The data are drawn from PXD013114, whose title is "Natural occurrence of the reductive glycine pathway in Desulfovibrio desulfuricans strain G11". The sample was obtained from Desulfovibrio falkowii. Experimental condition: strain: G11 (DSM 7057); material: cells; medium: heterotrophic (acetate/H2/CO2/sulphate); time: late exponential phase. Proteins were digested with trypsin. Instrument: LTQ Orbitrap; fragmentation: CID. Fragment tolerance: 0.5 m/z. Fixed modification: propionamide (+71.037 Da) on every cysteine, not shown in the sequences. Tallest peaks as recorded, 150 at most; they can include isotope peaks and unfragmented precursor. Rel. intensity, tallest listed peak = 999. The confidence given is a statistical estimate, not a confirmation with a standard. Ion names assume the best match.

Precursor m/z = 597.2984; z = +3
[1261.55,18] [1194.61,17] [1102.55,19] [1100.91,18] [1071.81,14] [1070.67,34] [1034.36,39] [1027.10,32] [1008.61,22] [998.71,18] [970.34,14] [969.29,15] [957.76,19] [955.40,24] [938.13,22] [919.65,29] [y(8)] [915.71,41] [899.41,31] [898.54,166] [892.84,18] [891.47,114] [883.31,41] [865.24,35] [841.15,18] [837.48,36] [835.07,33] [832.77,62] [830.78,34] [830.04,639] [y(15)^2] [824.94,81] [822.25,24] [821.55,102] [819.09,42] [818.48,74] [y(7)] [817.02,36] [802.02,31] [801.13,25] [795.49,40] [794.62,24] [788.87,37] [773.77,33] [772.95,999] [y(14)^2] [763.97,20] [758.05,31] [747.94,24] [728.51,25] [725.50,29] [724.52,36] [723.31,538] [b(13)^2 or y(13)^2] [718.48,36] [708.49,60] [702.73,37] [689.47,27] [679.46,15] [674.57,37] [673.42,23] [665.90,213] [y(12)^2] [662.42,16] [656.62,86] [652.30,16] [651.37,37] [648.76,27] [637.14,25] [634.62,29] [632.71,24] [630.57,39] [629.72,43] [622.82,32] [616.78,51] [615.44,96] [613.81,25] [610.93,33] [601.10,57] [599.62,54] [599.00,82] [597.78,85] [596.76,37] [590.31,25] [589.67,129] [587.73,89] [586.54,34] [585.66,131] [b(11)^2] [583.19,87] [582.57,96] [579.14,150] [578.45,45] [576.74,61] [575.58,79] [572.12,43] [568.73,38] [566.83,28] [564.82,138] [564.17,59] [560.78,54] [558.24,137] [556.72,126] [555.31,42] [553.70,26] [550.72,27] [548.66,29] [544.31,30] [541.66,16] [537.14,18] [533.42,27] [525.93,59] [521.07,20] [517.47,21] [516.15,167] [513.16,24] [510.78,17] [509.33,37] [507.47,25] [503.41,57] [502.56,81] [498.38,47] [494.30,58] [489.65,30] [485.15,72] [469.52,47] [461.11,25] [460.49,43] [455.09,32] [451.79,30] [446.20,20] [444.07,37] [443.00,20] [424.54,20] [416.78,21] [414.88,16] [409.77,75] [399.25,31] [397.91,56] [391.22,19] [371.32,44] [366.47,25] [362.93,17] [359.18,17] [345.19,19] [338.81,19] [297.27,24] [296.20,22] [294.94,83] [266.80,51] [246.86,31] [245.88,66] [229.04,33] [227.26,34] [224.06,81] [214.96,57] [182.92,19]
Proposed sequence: MNVDENPATPTKFGIR, firm
Modifications: none
Formula: C77H124N22O25S
Share of listed intensity explained: 30%
Cleavages seen: 6 of 15
Species: Desulfovibrio falkowii
Order not shown by the fragments: V3-D4, E5-A8, P10-T11, K12-R16